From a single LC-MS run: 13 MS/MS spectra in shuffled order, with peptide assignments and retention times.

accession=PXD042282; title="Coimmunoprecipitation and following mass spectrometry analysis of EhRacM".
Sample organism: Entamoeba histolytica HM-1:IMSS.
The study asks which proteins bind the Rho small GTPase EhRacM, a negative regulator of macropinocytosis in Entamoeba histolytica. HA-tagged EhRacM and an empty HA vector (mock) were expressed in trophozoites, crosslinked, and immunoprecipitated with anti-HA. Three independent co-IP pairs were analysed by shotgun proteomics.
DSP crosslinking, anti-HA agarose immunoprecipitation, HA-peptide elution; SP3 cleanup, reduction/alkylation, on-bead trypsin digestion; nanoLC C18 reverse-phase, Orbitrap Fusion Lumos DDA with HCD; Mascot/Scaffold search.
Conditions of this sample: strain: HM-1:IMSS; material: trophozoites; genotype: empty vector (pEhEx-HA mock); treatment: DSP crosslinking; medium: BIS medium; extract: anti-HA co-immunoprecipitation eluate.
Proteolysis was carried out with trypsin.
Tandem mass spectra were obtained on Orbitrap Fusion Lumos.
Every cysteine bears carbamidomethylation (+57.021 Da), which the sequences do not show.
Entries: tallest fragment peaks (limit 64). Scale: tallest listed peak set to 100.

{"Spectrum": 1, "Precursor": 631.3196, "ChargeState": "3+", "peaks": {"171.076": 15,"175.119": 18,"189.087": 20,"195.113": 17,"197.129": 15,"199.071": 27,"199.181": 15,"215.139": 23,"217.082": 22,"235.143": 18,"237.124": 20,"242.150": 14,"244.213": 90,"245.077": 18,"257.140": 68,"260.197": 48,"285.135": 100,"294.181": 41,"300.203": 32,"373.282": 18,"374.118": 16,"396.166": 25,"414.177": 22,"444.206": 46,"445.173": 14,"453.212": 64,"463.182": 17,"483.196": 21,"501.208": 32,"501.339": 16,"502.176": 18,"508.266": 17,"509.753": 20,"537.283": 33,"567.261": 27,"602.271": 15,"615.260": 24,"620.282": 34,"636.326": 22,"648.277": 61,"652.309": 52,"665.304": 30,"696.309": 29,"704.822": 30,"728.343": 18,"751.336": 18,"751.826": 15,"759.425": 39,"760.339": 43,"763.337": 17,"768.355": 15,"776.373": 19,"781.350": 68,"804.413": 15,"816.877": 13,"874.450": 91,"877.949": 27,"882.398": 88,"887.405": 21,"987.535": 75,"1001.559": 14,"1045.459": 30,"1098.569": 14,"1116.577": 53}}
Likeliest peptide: HFESFKELDEEQLIK, 0.99
Labelled peaks: 242.150 -> internal-QL; 245.077 -> internal-DE; 257.140 -> a(2); 260.197 -> y(2); 285.135 -> b(2); 373.282 -> y(3); 374.118 -> internal-DEE; 396.166 -> b(3)-H2O; 414.177 -> b(3); 444.206 -> b(7)-H2O²⁺; 453.212 -> b(7)²⁺; 483.196 -> b(4)-H2O; 501.208 -> b(4); 501.339 -> y(4); 502.176 -> internal-DEEQ; 509.753 -> b(8)²⁺; 567.261 -> b(9)²⁺; 620.282 -> a(5); 648.277 -> b(5); 696.309 -> b(11)²⁺; 751.336 -> b(12)-H2O²⁺; 751.826 -> b(12)-NH3²⁺; 759.425 -> y(6); 760.339 -> b(12)²⁺; 776.373 -> b(6); 804.413 -> y(13)²⁺; 816.877 -> b(13)²⁺; 874.450 -> y(7); 877.949 -> y(14)²⁺; 887.405 -> b(7)-H2O; 987.535 -> y(8); 1098.569 -> y(9)-H2O; 1116.577 -> y(9)
Probable second peptide in the scan: ESYTEDGWFK (2+, m/z 631.27): 217.082 -> b(2); 294.181 -> y(2); 537.283 -> y(4); 652.309 -> y(5); 781.350 -> y(6); 882.398 -> y(7); 1045.459 -> y(8)
Retention time: 60.3 min

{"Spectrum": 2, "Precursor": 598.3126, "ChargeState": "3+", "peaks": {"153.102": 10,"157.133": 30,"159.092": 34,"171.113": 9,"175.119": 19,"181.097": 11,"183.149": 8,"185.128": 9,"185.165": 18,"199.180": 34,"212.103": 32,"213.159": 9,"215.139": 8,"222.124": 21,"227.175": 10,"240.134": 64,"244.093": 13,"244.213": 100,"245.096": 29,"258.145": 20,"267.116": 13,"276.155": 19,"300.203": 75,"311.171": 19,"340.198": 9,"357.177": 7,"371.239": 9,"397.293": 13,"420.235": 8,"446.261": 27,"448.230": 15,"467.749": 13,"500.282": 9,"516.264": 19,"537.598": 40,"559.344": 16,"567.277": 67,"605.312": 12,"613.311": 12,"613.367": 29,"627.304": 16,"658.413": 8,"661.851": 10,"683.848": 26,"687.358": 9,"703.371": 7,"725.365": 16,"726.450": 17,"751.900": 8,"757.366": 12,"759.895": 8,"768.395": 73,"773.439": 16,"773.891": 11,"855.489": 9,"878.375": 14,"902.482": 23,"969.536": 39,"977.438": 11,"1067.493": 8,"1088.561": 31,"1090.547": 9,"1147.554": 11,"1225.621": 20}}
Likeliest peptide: EKPNVHWEDVIGLEK, 0.99
Labelled peaks: 159.092 -> imm W; 240.134 -> b(2)-H2O; 258.145 -> b(2); 276.155 -> y(2); 311.171 -> internal-PNV; 340.198 -> internal-KPN; 446.261 -> y(4); 448.230 -> internal-PNVH; 559.344 -> y(5); 613.311 -> y(10)²⁺; 658.413 -> y(6); 687.358 -> b(6)-H2O; 768.395 -> y(13)²⁺; 773.439 -> y(7); 902.482 -> y(8); 1088.561 -> y(9); 1225.621 -> y(10)
Retention time: 60.9 min

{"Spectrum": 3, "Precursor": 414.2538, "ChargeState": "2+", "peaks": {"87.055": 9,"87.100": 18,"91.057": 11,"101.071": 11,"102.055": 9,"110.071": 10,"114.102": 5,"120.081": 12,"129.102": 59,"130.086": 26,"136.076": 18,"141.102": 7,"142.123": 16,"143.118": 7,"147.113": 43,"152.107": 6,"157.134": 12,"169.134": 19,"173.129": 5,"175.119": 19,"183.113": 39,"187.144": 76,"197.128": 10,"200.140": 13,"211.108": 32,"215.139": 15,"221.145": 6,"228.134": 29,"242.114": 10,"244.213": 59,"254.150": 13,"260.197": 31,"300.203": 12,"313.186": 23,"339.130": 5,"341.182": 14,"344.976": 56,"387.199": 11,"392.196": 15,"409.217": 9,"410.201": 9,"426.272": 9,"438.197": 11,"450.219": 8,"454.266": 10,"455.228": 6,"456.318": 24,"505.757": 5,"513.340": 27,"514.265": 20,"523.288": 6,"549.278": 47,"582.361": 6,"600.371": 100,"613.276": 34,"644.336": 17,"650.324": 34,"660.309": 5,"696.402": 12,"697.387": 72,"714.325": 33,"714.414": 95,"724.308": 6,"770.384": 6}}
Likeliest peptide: LNSGPVLK, 0.99
Labelled peaks: 87.055 -> imm N; 129.102 -> y(1)-H2O; 130.086 -> y(1)-NH3; 147.113 -> y(1); 200.140 -> a(2); 211.108 -> b(2)-NH3; 228.134 -> b(2); 242.114 -> internal-SGP; 254.150 -> internal-GPV; 260.197 -> y(2); 341.182 -> internal-SGPV; 456.318 -> y(4); 513.340 -> y(5); 582.361 -> y(6)-H2O; 600.371 -> y(6); 696.402 -> y(7)-H2O; 697.387 -> y(7)-NH3; 714.414 -> y(7)
Retention time: 33.8 min

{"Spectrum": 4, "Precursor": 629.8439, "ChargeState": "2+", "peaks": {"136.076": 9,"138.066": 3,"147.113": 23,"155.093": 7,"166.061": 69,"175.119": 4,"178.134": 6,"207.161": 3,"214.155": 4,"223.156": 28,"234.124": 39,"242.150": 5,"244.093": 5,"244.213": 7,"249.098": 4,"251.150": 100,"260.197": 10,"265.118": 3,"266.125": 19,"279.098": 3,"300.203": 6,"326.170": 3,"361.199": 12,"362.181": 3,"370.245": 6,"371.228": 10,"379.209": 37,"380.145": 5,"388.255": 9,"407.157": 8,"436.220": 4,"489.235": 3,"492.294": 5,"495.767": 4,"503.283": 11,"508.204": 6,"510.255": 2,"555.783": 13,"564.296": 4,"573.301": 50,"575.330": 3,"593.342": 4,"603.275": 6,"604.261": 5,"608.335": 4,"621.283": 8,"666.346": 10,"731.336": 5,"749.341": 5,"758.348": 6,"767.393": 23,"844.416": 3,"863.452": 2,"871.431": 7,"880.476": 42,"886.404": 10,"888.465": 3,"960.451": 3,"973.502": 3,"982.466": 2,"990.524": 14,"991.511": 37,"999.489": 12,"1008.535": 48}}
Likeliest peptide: IHQLTYDQIK, 0.99
Labelled peaks: 136.076 -> imm Y; 147.113 -> y(1); 214.155 -> internal-QL-CO; 223.156 -> a(2); 242.150 -> internal-QL; 244.093 -> internal-DQ; 251.150 -> b(2); 260.197 -> y(2); 265.118 -> internal-TY; 266.125 -> internal-HQ; 279.098 -> internal-YD; 361.199 -> b(3)-H2O; 362.181 -> b(3)-NH3; 370.245 -> y(3)-H2O; 371.228 -> y(3)-NH3; 379.209 -> b(3); 380.145 -> internal-TYD; 388.255 -> y(3); 407.157 -> internal-YDQ; 436.220 -> b(7)²⁺; 492.294 -> b(4); 495.767 -> y(8)-H2O²⁺; 503.283 -> y(4); 508.204 -> internal-TYDQ; 564.296 -> y(9)-H2O²⁺; 573.301 -> y(9)²⁺; 575.330 -> b(5)-H2O; 593.342 -> b(5); 666.346 -> y(5); 767.393 -> y(6); 863.452 -> y(7)-NH3; 871.431 -> b(7); 880.476 -> y(7); 982.466 -> b(8)-NH3; 990.524 -> y(8)-H2O; 991.511 -> y(8)-NH3; 999.489 -> b(8); 1008.535 -> y(8)
Retention time: 41.5 min

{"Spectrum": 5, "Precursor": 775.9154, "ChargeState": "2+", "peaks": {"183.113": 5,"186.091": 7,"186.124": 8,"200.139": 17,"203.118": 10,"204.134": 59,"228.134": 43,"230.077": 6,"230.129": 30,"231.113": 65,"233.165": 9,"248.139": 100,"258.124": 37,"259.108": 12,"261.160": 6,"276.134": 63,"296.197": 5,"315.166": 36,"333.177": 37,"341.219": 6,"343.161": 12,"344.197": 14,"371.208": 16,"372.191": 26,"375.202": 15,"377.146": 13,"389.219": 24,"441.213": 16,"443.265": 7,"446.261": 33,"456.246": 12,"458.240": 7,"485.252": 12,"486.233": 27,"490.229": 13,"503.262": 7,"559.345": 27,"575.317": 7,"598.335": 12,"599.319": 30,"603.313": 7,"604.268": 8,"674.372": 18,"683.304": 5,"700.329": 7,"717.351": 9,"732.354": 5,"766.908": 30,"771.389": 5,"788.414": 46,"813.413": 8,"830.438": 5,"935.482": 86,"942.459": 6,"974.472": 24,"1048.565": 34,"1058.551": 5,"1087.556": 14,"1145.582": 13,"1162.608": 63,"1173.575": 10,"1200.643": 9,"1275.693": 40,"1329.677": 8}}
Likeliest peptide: QFINLFNDLLEGK, 0.99
Labelled peaks: 186.124 -> y(2)-H2O; 200.139 -> internal-IN-CO; 204.134 -> y(2); 228.134 -> internal-IN; 230.077 -> internal-ND; 233.165 -> internal-FI-CO; 248.139 -> a(2); 258.124 -> b(2)-H2O; 259.108 -> b(2)-NH3; 261.160 -> internal-FI; 276.134 -> b(2); 315.166 -> y(3)-H2O; 333.177 -> y(3); 341.219 -> internal-INL; 343.161 -> internal-NDL; 371.208 -> b(3)-H2O; 372.191 -> b(3)-NH3; 375.202 -> internal-FIN; 377.146 -> internal-FND; 389.219 -> b(3); 446.261 -> y(4); 456.246 -> internal-NDLL; 485.252 -> b(4)-H2O; 486.233 -> b(4)-NH3; 490.229 -> internal-LFND; 503.262 -> b(4); 559.345 -> y(5); 598.335 -> b(5)-H2O; 599.319 -> b(5)-NH3; 674.372 -> y(6); 766.908 -> p-H2O²⁺; 771.389 -> y(7)-NH3; 788.414 -> y(7); 935.482 -> y(8); 974.472 -> b(8)-H2O; 1048.565 -> y(9); 1087.556 -> b(9)-H2O; 1145.582 -> y(10)-NH3; 1162.608 -> y(10); 1200.643 -> b(10)-H2O; 1275.693 -> y(11); 1329.677 -> b(11)-H2O
Retention time: 88.4 min

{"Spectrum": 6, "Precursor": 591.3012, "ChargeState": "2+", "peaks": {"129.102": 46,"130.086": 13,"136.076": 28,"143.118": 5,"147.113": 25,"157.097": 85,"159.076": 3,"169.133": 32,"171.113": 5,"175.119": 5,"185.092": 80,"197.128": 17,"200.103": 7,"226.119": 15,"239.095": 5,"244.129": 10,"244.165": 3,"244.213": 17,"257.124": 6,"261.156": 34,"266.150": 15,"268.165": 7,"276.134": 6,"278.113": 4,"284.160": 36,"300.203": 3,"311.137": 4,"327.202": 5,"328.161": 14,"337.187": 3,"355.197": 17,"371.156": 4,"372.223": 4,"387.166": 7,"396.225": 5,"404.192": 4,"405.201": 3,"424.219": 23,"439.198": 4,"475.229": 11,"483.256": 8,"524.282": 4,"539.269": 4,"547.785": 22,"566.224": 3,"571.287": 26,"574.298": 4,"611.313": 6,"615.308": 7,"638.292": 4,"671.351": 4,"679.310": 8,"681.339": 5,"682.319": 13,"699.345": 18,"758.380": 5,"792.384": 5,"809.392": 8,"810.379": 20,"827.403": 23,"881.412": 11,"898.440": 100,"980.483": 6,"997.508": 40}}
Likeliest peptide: SPVAQQFYNK, 0.99
Labelled peaks: 129.102 -> y(1)-H2O; 130.086 -> y(1)-NH3; 136.076 -> imm Y; 143.118 -> internal-VA-CO; 147.113 -> y(1); 157.097 -> a(2); 169.133 -> internal-PV-CO; 171.113 -> internal-VA; 185.092 -> b(2); 197.128 -> internal-PV; 200.103 -> internal-AQ; 244.129 -> y(2)-NH3; 257.124 -> internal-QQ; 261.156 -> y(2); 266.150 -> b(3)-H2O; 268.165 -> internal-PVA; 276.134 -> internal-QF; 278.113 -> internal-YN; 284.160 -> b(3); 311.137 -> internal-FY; 327.202 -> a(4); 328.161 -> internal-AQQ; 337.187 -> b(4)-H2O; 355.197 -> b(4); 396.225 -> internal-PVAQ; 404.192 -> internal-QQF; 424.219 -> y(3); 439.198 -> internal-QFY; 475.229 -> internal-AQQF; 483.256 -> b(5); 524.282 -> internal-PVAQQ; 539.269 -> y(9)-NH3²⁺; 547.785 -> y(9)²⁺; 571.287 -> y(4); 611.313 -> b(6); 671.351 -> internal-PVAQQF; 682.319 -> y(5)-NH3; 699.345 -> y(5); 758.380 -> b(7); 810.379 -> y(6)-NH3; 827.403 -> y(6); 881.412 -> y(7)-NH3; 898.440 -> y(7); 980.483 -> y(8)-NH3; 997.508 -> y(8)
Retention time: 40.9 min

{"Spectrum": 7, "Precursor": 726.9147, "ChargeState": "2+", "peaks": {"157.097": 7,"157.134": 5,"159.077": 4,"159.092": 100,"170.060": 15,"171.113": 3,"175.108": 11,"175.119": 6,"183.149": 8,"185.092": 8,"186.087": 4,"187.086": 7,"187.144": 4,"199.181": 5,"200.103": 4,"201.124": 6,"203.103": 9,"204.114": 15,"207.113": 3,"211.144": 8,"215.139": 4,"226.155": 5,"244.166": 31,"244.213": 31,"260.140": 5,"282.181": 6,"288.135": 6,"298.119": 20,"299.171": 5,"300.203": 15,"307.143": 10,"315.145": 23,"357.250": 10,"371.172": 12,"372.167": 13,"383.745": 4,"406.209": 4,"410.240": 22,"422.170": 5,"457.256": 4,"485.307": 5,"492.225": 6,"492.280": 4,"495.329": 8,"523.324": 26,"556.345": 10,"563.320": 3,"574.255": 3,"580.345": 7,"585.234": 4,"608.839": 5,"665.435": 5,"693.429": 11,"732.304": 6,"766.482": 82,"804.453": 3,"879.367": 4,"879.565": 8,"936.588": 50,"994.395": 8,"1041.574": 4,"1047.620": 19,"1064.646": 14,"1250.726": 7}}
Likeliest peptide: TTWQGLPLAQLPK, 0.99
Labelled peaks: 159.092 -> imm W; 171.113 -> internal-GL; 175.108 -> a(2); 183.149 -> internal-LP-CO; 185.092 -> b(2)-H2O; 186.087 -> internal-QG; 200.103 -> internal-AQ; 203.103 -> b(2); 211.144 -> internal-LP; 226.155 -> y(2)-H2O; 244.166 -> y(2); 260.140 -> internal-TW-CO; 282.181 -> internal-PLA; 288.135 -> internal-TW; 299.171 -> internal-QGL; 315.145 -> internal-WQ; 357.250 -> y(3); 371.172 -> b(3)-H2O; 372.167 -> internal-WQG; 383.745 -> y(7)²⁺; 410.240 -> internal-PLAQ; 485.307 -> y(4); 523.324 -> internal-PLAQL; 556.345 -> y(5); 766.482 -> y(7); 879.565 -> y(8); 936.588 -> y(9); 1047.620 -> y(10)-NH3; 1064.646 -> y(10); 1250.726 -> y(11)
Retention time: 73.5 min

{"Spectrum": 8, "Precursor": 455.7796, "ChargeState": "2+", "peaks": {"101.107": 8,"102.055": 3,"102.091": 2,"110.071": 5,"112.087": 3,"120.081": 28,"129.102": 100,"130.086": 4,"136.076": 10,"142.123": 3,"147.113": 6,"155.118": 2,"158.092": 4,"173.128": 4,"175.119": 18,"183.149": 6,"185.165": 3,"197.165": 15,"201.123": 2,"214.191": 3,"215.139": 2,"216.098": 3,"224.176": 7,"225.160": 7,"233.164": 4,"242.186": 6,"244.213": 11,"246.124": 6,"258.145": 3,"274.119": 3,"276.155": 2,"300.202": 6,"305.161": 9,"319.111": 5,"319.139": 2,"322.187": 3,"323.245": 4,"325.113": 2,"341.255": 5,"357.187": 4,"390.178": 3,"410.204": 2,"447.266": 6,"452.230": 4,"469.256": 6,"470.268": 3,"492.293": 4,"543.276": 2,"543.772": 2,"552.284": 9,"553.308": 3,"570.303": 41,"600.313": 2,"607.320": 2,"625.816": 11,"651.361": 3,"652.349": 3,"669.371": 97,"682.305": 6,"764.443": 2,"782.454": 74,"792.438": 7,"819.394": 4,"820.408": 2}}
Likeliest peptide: KLVTFFR, 0.99
Labelled peaks: 101.107 -> a(1); 112.087 -> imm R-NH3; 120.081 -> imm F; 158.092 -> y(1)-NH3; 173.128 -> internal-VT-CO; 175.119 -> y(1); 201.123 -> internal-VT; 214.191 -> a(2); 224.176 -> b(2)-H2O; 225.160 -> b(2)-NH3; 242.186 -> b(2); 305.161 -> y(2)-NH3; 322.187 -> y(2); 323.245 -> b(3)-H2O; 341.255 -> b(3); 447.266 -> p-NH3²⁺; 452.230 -> y(3)-NH3; 469.256 -> y(3); 570.303 -> y(4); 651.361 -> y(5)-H2O; 652.349 -> y(5)-NH3; 669.371 -> y(5); 764.443 -> y(6)-H2O; 782.454 -> y(6)
Retention time: 53.4 min

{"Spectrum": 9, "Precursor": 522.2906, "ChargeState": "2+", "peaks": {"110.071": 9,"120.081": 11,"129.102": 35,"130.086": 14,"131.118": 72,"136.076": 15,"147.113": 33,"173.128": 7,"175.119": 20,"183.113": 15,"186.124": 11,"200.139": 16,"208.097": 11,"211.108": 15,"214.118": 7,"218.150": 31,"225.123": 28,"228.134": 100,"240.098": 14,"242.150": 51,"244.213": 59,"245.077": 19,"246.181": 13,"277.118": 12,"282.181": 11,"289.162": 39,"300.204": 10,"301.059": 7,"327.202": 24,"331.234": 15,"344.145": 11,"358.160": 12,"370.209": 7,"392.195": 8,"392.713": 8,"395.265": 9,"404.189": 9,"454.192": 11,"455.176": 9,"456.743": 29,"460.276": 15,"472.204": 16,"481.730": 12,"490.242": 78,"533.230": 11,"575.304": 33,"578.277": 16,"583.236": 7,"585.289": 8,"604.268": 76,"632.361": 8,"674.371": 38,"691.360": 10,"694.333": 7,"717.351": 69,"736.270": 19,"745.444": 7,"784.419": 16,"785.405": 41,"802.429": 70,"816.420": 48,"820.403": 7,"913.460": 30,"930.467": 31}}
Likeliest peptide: LQQVDEIAK, 0.99
Labelled peaks: 129.102 -> y(1)-H2O; 130.086 -> y(1)-NH3; 147.113 -> y(1); 200.139 -> y(2)-H2O; 218.150 -> y(2); 225.123 -> b(2)-NH3; 242.150 -> b(2); 331.234 -> y(3); 344.145 -> internal-VDE; 358.160 -> internal-DEI; 370.209 -> b(3); 392.713 -> y(7)-H2O²⁺; 456.743 -> y(8)-H2O²⁺; 460.276 -> y(4); 472.204 -> internal-QVDE; 575.304 -> y(5); 674.371 -> y(6); 784.419 -> y(7)-H2O; 785.405 -> y(7)-NH3; 802.429 -> y(7); 913.460 -> y(8)-NH3
Retention time: 38.0 min

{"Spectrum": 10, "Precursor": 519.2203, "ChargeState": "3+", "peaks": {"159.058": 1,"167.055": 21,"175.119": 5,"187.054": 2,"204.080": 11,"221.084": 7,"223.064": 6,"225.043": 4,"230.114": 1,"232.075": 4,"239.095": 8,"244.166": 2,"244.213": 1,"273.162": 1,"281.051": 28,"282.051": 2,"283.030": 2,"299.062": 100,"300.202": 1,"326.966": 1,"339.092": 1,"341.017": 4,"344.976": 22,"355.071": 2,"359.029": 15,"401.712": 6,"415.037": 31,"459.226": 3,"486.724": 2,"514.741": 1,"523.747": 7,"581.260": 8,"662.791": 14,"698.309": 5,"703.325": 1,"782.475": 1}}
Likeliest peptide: CAYDEDQEVRDR, 0.99
Labelled peaks: 175.119 -> y(1); 204.080 -> a(2); 232.075 -> b(2); 273.162 -> y(4)²⁺; 401.712 -> y(6)²⁺; 459.226 -> y(7)²⁺; 514.741 -> y(8)-H2O²⁺; 523.747 -> y(8)²⁺; 581.260 -> y(9)²⁺; 662.791 -> y(10)²⁺; 698.309 -> y(11)²⁺
Retention time: 30.0 min

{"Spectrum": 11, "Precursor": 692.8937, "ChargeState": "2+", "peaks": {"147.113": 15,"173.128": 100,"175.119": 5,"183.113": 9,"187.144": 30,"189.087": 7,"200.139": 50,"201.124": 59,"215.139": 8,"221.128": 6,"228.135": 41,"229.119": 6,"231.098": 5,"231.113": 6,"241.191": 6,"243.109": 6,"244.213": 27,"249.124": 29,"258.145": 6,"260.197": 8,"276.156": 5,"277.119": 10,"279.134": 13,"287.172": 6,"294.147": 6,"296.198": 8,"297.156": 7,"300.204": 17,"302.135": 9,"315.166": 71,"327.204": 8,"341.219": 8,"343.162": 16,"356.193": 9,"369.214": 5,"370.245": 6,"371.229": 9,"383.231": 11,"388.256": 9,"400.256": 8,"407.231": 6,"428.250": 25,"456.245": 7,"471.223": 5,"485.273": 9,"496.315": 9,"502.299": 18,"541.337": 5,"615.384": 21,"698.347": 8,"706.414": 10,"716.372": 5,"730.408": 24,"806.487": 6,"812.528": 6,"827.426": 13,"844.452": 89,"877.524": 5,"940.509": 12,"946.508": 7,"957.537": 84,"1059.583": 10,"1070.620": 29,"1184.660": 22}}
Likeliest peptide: SLNLLNDLNQLK, 0.99
Labelled peaks: 147.113 -> y(1); 173.128 -> a(2); 183.113 -> b(2)-H2O; 200.139 -> internal-LN-CO; 201.124 -> b(2); 228.135 -> internal-LN; 229.119 -> internal-DL; 243.109 -> internal-NQ; 260.197 -> y(2); 287.172 -> a(3); 297.156 -> b(3)-H2O; 315.166 -> b(3); 341.219 -> internal-LNL; 343.162 -> internal-LND; 356.193 -> internal-LNQ; 370.245 -> y(3)-H2O; 371.229 -> y(3)-NH3; 388.256 -> y(3); 400.256 -> a(4); 428.250 -> b(4); 456.245 -> internal-LLND; 471.223 -> internal-DLNQ; 485.273 -> y(4)-NH3; 502.299 -> y(4); 541.337 -> b(5); 615.384 -> y(5); 730.408 -> y(6); 827.426 -> y(7)-NH3; 844.452 -> y(7); 940.509 -> y(8)-NH3; 957.537 -> y(8); 1070.620 -> y(9); 1184.660 -> y(10)
Retention time: 77.4 min

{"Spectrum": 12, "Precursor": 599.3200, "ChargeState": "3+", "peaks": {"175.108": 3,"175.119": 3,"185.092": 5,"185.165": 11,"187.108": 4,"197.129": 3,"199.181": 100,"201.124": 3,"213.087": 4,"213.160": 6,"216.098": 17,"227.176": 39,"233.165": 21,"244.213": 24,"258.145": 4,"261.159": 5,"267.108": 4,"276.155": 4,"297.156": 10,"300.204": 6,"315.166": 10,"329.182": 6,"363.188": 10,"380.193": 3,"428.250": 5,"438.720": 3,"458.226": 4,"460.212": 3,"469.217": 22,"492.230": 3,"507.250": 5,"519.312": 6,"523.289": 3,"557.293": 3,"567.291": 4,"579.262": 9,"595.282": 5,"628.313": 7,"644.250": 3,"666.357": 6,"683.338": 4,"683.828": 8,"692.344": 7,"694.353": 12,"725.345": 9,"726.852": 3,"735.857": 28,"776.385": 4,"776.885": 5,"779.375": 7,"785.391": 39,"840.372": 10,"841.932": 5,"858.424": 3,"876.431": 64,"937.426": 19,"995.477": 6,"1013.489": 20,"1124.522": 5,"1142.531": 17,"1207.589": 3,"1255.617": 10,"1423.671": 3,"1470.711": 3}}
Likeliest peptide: IIVSQIEHPSISESEK, 0.99
Labelled peaks: 185.092 -> internal-PS; 185.165 -> internal-IV-CO; 187.108 -> internal-VS; 199.181 -> a(2); 201.124 -> internal-SI; 213.160 -> internal-IV; 216.098 -> internal-SQ; 227.176 -> b(2); 258.145 -> y(2)-H2O; 267.108 -> internal-EH; 276.155 -> y(2); 297.156 -> internal-VSQ-H2O; 315.166 -> internal-VSQ; 329.182 -> internal-SQI; 363.188 -> y(3); 380.193 -> internal-IEH; 428.250 -> internal-IVSQ; 438.720 -> y(8)²⁺; 458.226 -> internal-SQIE; 492.230 -> y(4); 507.250 -> y(9)²⁺; 579.262 -> y(5); 628.313 -> y(11)²⁺; 683.338 -> y(12)-H2O²⁺; 683.828 -> y(12)-NH3²⁺; 692.344 -> y(6); 726.852 -> y(13)-H2O²⁺; 735.857 -> y(13)²⁺; 776.385 -> y(14)-H2O²⁺; 776.885 -> y(14)-NH3²⁺; 779.375 -> y(7); 785.391 -> y(14)²⁺; 841.932 -> y(15)²⁺; 858.424 -> y(8)-H2O; 876.431 -> y(8); 995.477 -> y(9)-H2O; 1013.489 -> y(9); 1124.522 -> y(10)-H2O; 1142.531 -> y(10); 1255.617 -> y(11); 1470.711 -> y(13)
Retention time: 51.0 min

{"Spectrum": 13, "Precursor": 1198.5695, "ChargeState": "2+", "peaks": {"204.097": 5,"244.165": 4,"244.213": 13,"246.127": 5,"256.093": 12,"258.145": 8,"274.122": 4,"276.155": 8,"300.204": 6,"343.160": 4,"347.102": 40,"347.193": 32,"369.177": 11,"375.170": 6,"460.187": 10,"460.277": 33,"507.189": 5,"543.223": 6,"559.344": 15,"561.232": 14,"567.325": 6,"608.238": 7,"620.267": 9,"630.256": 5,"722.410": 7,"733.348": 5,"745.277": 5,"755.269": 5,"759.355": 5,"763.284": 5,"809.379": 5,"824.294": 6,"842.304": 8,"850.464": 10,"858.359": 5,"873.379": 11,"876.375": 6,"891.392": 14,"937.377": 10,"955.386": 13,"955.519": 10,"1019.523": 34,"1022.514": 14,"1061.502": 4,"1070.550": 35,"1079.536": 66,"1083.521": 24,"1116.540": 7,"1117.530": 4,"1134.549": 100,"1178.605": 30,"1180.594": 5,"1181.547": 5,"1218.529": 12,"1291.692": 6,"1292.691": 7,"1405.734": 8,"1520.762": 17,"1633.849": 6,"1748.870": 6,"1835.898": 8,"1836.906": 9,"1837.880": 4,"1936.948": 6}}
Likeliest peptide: DACLTSDIDNLVGGDQYVIAEK, 0.99
Labelled peaks: 246.127 -> internal-CL-CO; 258.145 -> y(2)-H2O; 274.122 -> internal-CL; 276.155 -> y(2); 343.160 -> internal-IDN; 347.102 -> b(3); 347.193 -> y(3); 375.170 -> internal-CLT; 460.187 -> b(4); 460.277 -> y(4); 543.223 -> b(5)-H2O; 559.344 -> y(5); 561.232 -> b(5); 630.256 -> b(6)-H2O; 722.410 -> y(6); 745.277 -> b(7)-H2O; 763.284 -> b(7); 850.464 -> y(7); 858.359 -> b(8)-H2O; 876.375 -> b(8); 1022.514 -> y(9); 1079.536 -> y(10); 1178.605 -> y(11); 1218.529 -> b(11); 1291.692 -> y(12); 1292.691 -> y(12)+i; 1405.734 -> y(13); 1520.762 -> y(14); 1633.849 -> y(15); 1748.870 -> y(16); 1835.898 -> y(17); 1836.906 -> y(17)+i; 1936.948 -> y(18)
Retention time: 79.7 min